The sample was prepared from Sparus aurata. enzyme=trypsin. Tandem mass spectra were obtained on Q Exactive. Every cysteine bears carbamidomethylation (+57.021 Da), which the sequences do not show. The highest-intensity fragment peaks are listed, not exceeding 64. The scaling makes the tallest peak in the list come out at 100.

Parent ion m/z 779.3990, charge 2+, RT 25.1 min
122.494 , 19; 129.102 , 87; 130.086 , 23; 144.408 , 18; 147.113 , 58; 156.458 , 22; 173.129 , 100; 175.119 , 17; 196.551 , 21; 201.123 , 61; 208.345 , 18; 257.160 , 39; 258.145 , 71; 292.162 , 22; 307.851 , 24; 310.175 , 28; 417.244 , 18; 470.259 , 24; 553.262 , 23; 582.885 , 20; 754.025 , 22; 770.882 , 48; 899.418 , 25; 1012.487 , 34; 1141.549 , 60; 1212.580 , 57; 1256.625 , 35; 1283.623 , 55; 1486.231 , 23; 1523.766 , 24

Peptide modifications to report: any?
No modification to report.

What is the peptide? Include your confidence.
TVSPDRNELEAAQK - 99%

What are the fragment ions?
{"y1+": 147.113, "y4+": 417.244, "b2+": 201.123, "b8+": 899.418, "b10+": 1141.549, "b11+": 1212.580, "b12+": 1283.623, "y1-H2O+": 129.102, "y1-NH3+": 130.086, "y2-H2O+": 257.160, "y2-NH3+": 258.145, "a2+": 173.129, "precursor-NH3++": 770.882}

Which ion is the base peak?
m/z 173.129 is identified as a2+, representing the first 2 residues (TV), charge 1+, minus CO.

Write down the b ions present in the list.
b2, b8, b10, b11 and b12.

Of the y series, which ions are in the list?
y1 and y4.

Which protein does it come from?
Karyopherin (importin) beta 1 (KPNB1, A0A671W3J0), residues 10 to 23.